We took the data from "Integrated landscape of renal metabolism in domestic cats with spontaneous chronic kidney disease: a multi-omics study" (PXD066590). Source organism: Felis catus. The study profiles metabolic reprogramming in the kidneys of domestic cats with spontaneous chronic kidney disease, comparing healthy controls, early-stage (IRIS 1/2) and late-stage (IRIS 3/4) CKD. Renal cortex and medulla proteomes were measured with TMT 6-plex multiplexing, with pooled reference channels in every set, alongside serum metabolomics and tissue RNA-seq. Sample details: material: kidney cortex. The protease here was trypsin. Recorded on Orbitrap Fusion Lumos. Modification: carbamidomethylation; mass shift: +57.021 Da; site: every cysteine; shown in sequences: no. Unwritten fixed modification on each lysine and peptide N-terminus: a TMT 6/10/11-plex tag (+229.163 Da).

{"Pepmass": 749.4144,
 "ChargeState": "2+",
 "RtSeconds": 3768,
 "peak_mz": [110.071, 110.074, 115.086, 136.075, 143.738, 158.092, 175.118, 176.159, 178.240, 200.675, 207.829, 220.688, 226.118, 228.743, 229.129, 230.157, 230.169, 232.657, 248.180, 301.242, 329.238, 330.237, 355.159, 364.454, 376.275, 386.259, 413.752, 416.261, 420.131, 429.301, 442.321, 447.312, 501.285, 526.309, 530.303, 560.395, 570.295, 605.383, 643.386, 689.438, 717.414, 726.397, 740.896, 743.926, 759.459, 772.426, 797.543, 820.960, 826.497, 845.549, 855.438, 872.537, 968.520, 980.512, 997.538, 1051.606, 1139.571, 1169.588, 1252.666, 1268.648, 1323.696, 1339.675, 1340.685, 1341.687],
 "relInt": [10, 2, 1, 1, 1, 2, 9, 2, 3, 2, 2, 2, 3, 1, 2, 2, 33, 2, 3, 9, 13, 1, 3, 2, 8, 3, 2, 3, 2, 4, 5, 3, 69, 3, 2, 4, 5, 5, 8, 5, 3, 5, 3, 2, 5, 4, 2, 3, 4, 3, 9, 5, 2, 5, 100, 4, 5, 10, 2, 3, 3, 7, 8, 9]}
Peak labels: 997.54: y9, 501.29: b3, 230.17: tag ion, 329.24: b1, 1169.59: y11, 855.44: b6, 175.12: y1, 301.24: a1, 643.39: y6, 980.51: y9-NH3, 726.40: b5, 772.43: y7, 1323.70: b11, 386.26: b2, 355.16: internal-PQE, 740.90: precursor-NH3++, 226.12: internal-PQ, 416.26: y4, 968.52: b7, 158.09: y1-NH3, 1252.67: b10, 229.13: y2-NH3, 530.30: y5
Assignment: VGDPQELNGIAR - very high
Modified residues: only the fixed ones | Calculated mass: 1496.8150 Da | Share of listed intensity explained: 68% | Observed mass: 1496.814 Da